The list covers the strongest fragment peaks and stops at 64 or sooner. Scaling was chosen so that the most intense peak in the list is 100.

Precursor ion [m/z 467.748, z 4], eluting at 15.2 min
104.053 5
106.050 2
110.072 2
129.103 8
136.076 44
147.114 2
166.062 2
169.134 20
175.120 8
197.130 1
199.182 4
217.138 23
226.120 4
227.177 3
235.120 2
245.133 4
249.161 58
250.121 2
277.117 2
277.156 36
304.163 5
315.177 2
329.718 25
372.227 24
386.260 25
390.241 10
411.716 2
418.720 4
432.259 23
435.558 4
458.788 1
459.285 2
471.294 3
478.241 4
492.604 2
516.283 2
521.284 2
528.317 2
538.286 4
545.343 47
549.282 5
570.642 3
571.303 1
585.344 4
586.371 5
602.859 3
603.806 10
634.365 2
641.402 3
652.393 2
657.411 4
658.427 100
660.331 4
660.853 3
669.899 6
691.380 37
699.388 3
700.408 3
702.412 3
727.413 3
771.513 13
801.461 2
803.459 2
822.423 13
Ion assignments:
- y1, 175.120
- y3, 432.259
- y9++, 538.286
- y10++, 603.806
- b3, 315.177
- b4, 478.241
- b5, 549.282
- a5, 521.284
- immonium M, 104.053
- immonium Y, 136.076
Best candidate: RGTYALMGRPGFEEKR, probability 90%
Elemental formula: C81H130N26O23S; Calculated mass: 1866.9523 Da; Explained intensity: 16%; Backbone bonds with an ion: 7 of 15; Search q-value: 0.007; From protein: Glucose-6-phosphate isomerase (pgi, A0A8S0XBH7); Residues: 440-455; Residues the ladder does not order: R1-T3, G8-E13, E14-K15
Likely also present: YLLLKER, charge 2, m/z 467.79; its peaks: b2 277.156, y2 304.163, b3 390.241, y4 545.343, y5 658.427, y6 771.513

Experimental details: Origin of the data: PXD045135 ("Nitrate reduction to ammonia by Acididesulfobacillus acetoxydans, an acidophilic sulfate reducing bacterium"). Species of origin: Acididesulfobacillus acetoxydans. The protein sample was treated with trypsin for digestion. Mass spectrometer: Orbitrap Exploris 480. Fragmentation method: HCD.